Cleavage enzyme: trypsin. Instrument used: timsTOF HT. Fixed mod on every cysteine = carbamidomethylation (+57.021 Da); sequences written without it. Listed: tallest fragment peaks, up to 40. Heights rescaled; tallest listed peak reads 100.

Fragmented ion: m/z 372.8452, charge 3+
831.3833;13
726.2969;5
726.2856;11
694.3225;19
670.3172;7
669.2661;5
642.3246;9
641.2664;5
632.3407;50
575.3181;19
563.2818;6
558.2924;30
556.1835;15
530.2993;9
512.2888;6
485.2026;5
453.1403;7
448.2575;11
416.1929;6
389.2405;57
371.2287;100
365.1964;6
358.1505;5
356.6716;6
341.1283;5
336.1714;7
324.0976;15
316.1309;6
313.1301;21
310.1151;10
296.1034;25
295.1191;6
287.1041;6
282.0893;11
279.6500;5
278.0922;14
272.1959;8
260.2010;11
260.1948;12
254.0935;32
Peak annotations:
448.2575	y4
563.2818	y5 +D
694.3225	y6 +M
831.3833	y7 +H
416.1929	y7++
669.2661	b6
641.2664	a6
Proposed sequence: IGDHMDIGMK, probability 80%; or something unlisted, probability 20%